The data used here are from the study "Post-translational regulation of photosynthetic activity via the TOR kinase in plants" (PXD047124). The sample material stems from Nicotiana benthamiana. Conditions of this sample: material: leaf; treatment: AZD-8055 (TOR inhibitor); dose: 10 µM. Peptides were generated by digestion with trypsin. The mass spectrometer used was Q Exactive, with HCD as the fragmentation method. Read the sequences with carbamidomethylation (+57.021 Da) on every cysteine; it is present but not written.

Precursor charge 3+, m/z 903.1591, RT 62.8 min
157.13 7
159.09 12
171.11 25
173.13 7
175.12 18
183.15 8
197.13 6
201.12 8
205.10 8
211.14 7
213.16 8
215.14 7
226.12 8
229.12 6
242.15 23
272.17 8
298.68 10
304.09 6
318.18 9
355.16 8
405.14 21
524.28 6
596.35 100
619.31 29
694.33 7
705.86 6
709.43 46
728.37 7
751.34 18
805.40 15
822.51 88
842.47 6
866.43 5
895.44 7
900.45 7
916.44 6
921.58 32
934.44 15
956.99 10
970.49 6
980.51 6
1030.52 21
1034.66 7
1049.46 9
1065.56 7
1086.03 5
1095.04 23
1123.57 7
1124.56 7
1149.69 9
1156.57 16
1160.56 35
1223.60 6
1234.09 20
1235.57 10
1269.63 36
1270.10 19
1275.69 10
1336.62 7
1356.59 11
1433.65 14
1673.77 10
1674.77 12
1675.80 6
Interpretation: GFLGPQQLEDALTGMDLVIIPAGVPR
How sure: fairly confident
Next best: none
Modified residues: none
Calculated monoisotopic mass: 2706.4415 Da
Precursor error: +5.2 ppm
Bonds covered: 14 of 25
Residues the ladder does not order: G1-F2, G4-Q7, L8-E9, D10-A11, T13-M15, P21-V24
Fragment annotation:
175.12 y1
272.17 y2
596.35 y6
298.68 y6++
709.43 y7
822.51 y8
921.58 y9
1034.66 y10
1149.69 y11
205.10 b2
318.18 b3
728.37 b7
970.49 b9
1156.57 b11
1269.63 b12
1673.77 b16
171.11 int(LG)
183.15 int(IP-CO)
197.13 int(VP)
201.12 int(DL-CO)
211.14 int(IP)
213.16 int(LV)
215.14 int(LT)
226.12 int(PQ)
229.12 int(DL)
242.15 int(QL)
304.09 int(GMD)
405.14 int(TGMD)
1674.77 b16 M+1